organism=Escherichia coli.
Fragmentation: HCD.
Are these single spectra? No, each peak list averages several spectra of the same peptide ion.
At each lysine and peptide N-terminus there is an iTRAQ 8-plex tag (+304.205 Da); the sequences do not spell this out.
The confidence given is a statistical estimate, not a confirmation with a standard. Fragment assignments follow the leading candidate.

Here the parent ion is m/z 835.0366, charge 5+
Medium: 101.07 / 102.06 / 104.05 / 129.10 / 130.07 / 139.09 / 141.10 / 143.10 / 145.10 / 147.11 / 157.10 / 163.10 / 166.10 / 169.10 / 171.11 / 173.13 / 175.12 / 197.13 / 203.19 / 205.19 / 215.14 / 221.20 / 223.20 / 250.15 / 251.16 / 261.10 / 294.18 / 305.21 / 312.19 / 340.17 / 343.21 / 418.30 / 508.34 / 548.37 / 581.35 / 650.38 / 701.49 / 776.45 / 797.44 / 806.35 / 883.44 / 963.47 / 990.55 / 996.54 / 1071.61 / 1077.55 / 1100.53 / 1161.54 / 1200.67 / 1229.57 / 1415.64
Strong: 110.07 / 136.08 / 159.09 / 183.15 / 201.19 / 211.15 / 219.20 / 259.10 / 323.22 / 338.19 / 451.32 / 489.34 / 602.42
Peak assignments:
102.06 imm. E
110.07 imm. H
136.08 imm. Y
159.09 imm. W
175.12 y1+
294.18 internal TPL-H2O
305.21 tag ion
312.19 internal TPL
338.19 y2+
418.30 b1+
489.34 b2+
602.42 b3+
701.49 b4+
963.47 y7+
1100.53 y8+
1229.57 y9+
1415.64 y10+
Possible peptides:
1) LAIVSTSNAGTPLTTDATPLLTVDVWEHAYYIDYR (0.90)
Modifications: only the fixed ones
Calculated mass: 4170.1468 Da